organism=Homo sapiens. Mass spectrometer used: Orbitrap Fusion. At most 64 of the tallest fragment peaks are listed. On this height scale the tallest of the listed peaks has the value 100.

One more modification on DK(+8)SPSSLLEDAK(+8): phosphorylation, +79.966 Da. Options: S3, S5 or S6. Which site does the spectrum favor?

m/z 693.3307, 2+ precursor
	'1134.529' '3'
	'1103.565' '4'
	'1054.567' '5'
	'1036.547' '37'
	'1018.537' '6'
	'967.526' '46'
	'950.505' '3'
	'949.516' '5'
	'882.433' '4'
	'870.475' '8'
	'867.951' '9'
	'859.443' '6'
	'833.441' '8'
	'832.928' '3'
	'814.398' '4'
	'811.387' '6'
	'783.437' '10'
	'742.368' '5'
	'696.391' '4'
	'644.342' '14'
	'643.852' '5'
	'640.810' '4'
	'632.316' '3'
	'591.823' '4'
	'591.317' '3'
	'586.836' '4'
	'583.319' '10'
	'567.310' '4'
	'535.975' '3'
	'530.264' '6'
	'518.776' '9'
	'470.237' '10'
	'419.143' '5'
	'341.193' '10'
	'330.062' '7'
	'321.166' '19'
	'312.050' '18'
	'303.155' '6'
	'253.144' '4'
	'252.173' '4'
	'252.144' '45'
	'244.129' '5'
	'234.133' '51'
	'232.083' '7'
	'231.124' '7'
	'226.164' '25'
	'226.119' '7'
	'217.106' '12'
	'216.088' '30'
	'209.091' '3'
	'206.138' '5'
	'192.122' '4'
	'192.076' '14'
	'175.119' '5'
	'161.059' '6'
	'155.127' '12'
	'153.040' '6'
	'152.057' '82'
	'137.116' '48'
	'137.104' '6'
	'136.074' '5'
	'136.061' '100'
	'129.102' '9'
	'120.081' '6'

The ion evidence from b3+ at 419.143, y8+ at 870.475 and y9+ at 967.526 matches a modified S3 and not a modification on S5. Looking at y7+ at 783.437, y8+ at 870.475 and y9+ at 967.526, the match is with S3, not with S6. Assigned site S3: DK(+8)S(ph)PSSLLEDAK(+8).

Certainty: 0.99
Ions assigned: y1+ = 155.127 | y2+ = 226.164 | y3+ = 341.193 | y4+ = 470.237 | y5+ = 583.319 | y6+ = 696.391 | y7+ = 783.437 | y8+ = 870.475 | y9+ = 967.526 | y10+ = 1134.529 | b2+ = 252.144 | b3+ = 419.143 | y1-H2O+ = 137.116 | y9-H2O+ = 949.516 | y9-NH3+ = 950.505 | y10-H3PO4+ = 1036.547 | y10-H3PO4++ = 518.776 | y11-H3PO4++ = 586.836 | b2-H2O+ = 234.133 | b3-H3PO4+ = 321.166 | p-H3PO4++ = 644.342 | b2+ M+1 = 253.144